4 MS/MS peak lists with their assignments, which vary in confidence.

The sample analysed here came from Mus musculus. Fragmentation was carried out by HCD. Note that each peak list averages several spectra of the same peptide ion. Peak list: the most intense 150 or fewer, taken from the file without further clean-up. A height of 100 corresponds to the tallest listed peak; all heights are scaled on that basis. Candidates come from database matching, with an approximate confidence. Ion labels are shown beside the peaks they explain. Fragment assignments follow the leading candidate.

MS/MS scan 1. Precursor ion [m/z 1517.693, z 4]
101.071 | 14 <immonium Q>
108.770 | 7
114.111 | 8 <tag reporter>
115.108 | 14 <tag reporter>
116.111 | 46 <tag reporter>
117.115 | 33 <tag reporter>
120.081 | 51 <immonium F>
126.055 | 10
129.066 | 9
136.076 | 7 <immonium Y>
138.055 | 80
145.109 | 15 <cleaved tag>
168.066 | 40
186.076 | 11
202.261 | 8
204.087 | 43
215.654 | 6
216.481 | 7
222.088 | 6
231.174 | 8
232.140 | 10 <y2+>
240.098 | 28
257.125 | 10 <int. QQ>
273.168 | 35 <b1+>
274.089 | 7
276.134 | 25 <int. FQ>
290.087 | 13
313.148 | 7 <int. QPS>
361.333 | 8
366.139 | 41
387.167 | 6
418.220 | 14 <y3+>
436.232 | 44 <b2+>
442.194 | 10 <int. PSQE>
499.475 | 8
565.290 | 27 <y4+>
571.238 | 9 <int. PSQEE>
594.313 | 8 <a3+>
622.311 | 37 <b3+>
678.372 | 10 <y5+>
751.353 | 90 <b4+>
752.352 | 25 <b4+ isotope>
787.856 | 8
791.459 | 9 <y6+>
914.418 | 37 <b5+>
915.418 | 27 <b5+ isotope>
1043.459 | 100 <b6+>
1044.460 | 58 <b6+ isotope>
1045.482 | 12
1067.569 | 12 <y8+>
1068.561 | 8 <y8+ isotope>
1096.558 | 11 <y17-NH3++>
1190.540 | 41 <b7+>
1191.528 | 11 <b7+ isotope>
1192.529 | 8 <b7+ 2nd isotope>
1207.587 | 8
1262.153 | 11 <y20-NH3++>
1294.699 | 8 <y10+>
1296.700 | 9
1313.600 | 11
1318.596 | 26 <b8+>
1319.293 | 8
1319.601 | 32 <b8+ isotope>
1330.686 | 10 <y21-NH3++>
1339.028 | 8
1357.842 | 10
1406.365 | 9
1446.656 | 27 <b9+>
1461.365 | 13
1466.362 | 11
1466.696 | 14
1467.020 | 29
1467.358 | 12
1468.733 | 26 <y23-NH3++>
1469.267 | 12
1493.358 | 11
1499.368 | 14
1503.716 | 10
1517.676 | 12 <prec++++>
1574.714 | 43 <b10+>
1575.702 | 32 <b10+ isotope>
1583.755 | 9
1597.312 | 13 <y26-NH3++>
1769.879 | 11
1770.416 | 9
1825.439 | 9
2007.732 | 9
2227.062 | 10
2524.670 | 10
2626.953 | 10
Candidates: {"(+144.10)-QYWEYEFQQQPSQEEC(+57.02)EGS(+79.97)SLSAVFEHFALLQRDSWENIFELLFWGR": 0.20, "(+144.10)-QYWEYEFQQQPSQEEC(+57.02)EGSS(+79.97)LSAVFEHFALLQRDSWENIFELLFWGR": 0.20, "(+144.10)-QYWEYEFQQQPSQEEC(+57.02)EGSSLS(+79.97)AVFEHFALLQRDSWENIFELLFWGR": 0.20, "(+144.10)-QYWEYEFQQQPS(+79.97)QEEC(+57.02)EGSSLSAVFEHFALLQRDSWENIFELLFWGR": 0.20}
The doubt is over which residue is modified.

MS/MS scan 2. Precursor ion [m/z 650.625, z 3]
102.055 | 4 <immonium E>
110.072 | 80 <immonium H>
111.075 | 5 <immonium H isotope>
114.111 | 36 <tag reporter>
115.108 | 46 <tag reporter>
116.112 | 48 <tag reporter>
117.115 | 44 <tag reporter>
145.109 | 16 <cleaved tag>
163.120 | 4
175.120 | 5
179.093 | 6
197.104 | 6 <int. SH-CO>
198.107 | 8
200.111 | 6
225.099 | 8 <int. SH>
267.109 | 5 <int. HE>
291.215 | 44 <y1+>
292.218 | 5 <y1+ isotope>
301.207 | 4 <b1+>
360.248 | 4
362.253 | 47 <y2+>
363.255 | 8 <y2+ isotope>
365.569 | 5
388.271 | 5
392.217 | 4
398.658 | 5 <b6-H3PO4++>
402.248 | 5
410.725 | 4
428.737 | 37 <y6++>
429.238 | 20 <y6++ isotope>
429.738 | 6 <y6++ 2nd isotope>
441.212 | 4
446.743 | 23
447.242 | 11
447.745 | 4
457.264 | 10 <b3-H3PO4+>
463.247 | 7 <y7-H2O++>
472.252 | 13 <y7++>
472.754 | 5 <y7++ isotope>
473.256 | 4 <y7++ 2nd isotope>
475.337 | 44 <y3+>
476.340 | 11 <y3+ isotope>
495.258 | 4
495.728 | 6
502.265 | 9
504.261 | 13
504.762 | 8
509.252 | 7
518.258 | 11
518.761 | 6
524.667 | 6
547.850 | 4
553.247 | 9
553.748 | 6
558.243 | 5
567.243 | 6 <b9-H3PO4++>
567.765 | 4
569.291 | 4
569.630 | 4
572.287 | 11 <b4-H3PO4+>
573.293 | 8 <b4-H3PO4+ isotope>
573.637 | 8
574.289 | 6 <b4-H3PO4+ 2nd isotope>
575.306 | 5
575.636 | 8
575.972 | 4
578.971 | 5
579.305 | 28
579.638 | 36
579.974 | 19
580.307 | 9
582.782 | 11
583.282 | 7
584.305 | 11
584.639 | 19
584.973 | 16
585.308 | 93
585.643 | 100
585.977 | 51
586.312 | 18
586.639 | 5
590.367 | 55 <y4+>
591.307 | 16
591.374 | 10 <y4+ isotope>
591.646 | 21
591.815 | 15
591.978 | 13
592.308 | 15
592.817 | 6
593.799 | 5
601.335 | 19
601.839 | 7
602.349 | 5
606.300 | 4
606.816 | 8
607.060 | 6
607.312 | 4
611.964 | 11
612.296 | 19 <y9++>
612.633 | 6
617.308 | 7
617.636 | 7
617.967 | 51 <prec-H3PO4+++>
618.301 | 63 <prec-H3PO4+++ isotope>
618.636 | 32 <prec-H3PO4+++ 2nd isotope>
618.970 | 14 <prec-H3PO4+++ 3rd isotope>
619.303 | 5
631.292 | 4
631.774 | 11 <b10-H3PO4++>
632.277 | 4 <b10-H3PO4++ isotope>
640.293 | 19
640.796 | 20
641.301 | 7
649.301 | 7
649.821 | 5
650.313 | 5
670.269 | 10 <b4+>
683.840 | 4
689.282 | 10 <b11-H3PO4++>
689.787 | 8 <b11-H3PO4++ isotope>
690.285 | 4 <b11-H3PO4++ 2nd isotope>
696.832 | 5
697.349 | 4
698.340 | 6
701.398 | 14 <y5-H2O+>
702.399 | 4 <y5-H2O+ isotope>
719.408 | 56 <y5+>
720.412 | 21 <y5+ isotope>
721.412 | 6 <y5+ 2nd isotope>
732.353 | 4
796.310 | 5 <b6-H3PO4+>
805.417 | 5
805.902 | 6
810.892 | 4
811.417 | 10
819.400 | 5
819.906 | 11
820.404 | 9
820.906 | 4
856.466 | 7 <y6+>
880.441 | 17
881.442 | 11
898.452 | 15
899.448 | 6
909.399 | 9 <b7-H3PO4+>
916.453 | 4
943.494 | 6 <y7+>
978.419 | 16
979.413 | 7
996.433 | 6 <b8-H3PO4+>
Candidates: {"(+144.10)-RS(+79.97)SDGS(+79.97)LSHEDLAK(+144.10)": 0.55, "(+144.10)-RSS(+79.97)DGS(+79.97)LSHEDLAK(+144.10)": 0.40}
The doubt is over which residue is modified.

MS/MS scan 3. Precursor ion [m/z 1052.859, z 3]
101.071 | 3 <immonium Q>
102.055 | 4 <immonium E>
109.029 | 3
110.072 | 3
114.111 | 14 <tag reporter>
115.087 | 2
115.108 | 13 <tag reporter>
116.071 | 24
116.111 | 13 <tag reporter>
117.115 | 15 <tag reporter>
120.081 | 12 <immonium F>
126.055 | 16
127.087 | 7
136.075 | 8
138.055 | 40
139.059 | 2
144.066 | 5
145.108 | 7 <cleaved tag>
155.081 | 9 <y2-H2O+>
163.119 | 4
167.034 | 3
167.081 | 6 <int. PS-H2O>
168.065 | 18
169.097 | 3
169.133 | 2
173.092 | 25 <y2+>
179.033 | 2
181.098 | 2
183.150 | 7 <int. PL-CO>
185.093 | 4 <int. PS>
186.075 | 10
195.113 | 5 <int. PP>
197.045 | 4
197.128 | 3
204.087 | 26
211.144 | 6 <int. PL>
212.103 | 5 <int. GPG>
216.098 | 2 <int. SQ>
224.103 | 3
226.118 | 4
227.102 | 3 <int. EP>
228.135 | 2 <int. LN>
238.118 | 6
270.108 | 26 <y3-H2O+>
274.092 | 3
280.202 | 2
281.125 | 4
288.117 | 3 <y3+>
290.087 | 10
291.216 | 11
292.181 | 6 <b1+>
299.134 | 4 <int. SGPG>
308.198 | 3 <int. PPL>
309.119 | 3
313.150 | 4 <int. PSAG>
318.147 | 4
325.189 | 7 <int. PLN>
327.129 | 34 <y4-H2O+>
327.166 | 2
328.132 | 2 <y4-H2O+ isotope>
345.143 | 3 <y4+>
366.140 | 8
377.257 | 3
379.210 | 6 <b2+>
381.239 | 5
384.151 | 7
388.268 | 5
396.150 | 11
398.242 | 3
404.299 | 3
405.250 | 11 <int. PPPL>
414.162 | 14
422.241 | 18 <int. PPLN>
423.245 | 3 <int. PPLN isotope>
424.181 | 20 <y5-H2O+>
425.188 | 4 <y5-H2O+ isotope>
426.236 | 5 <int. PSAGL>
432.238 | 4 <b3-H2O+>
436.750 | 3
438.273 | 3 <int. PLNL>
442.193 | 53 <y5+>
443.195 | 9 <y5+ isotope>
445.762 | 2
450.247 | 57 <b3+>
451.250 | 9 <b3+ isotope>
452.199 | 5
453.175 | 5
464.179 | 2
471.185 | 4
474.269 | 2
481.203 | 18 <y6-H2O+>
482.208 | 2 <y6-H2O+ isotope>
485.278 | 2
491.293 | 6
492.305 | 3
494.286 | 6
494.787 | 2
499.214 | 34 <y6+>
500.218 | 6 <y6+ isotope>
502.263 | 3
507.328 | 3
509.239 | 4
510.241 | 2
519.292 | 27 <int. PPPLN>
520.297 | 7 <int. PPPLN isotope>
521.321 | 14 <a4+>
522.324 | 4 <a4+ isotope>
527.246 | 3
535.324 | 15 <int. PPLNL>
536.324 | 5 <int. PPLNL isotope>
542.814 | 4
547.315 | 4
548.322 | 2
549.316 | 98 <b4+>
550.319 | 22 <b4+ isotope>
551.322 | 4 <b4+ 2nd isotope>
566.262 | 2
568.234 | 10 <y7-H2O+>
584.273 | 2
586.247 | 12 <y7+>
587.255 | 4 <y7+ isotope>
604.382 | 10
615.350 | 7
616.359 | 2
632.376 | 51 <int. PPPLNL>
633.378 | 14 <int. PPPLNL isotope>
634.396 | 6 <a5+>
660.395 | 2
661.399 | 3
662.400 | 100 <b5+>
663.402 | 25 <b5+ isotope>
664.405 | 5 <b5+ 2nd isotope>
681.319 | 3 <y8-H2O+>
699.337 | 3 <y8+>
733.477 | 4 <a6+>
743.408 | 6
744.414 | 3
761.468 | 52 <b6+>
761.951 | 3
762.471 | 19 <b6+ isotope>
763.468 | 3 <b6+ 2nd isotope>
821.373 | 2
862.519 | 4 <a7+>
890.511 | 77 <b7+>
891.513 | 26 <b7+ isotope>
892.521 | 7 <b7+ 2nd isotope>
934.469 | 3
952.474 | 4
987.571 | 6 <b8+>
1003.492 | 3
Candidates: {"(+144.10)-FSAVLVEPPPLNLPSAGLS(+79.97)SQELSGPGDGP": 0.35, "(+144.10)-FSAVLVEPPPLNLPSAGLSS(+79.97)QELSGPGDGP": 0.35, "(+144.10)-FSAVLVEPPPLNLPS(+79.97)AGLSSQELSGPGDGP": 0.25}
The doubt is over which residue is modified.
Protein's organism: Mus musculus

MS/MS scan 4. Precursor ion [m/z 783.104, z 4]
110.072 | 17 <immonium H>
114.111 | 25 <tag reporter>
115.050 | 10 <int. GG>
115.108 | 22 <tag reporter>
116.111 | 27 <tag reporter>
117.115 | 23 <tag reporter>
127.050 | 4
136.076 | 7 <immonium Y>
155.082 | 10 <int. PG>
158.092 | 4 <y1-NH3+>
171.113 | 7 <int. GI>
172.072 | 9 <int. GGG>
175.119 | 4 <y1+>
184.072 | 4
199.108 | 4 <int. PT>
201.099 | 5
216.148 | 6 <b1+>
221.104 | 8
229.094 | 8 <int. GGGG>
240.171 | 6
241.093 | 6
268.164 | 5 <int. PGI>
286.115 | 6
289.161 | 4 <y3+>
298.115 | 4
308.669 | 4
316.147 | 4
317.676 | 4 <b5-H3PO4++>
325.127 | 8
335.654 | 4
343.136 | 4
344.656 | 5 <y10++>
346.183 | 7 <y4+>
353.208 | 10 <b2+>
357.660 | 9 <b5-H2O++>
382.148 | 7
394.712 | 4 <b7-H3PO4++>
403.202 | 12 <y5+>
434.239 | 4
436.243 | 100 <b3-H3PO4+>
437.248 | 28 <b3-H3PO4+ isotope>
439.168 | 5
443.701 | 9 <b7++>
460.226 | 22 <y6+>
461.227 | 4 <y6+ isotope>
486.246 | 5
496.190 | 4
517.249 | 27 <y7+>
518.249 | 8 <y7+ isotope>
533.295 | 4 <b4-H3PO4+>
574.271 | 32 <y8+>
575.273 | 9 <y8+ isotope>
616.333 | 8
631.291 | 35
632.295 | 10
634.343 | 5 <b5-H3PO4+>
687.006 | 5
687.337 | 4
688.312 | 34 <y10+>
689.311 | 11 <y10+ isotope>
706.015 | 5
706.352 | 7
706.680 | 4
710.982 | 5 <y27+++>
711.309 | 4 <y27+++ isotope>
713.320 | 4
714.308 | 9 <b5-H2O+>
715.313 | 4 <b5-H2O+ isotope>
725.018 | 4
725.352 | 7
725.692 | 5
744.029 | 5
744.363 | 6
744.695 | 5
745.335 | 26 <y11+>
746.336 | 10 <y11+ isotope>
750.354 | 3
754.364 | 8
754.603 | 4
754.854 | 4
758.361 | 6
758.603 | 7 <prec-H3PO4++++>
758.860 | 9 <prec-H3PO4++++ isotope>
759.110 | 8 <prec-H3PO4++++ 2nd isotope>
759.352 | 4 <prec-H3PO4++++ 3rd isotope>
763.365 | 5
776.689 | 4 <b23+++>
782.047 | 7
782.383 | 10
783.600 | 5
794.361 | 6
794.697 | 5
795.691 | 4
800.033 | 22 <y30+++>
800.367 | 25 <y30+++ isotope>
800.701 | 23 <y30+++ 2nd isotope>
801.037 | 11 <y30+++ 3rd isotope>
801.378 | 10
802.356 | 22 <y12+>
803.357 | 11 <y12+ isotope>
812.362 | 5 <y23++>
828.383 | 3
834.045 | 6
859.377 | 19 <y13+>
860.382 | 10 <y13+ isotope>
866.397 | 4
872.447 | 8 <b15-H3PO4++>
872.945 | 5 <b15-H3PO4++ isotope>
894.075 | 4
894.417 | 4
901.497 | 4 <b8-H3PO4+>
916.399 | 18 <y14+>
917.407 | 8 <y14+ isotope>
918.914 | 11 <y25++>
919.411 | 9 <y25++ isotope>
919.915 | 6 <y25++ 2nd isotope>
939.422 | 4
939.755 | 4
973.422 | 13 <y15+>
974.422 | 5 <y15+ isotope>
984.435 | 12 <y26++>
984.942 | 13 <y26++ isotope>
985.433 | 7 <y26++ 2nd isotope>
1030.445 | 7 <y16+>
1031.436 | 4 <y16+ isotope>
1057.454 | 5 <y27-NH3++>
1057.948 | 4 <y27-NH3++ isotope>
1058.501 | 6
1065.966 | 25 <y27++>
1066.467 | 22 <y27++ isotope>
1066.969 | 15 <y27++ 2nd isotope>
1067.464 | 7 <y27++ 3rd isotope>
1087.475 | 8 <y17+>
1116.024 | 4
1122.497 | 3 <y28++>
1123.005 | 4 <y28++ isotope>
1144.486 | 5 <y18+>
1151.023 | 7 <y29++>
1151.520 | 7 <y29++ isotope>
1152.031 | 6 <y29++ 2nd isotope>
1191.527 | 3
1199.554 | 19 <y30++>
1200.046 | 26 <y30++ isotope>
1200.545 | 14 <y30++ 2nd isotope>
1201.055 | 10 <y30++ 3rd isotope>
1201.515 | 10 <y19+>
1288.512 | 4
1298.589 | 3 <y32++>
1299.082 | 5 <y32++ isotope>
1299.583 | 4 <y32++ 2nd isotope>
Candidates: {"(+144.10)-AHT(+79.97)PTPGIYMGRPTHSGGGGGGGGGGGGGGGGGGR": 0.90, "(+144.10)-AHTPT(+79.97)PGIYMGRPTHSGGGGGGGGGGGGGGGGGGR": 0.05}
The doubt is over which residue is modified.
Modifications: an iTRAQ 4-plex tag on the N-terminus and phosphorylation on T3; Order not fixed by the main ion series: P4-T5, G11-R12, P13-S16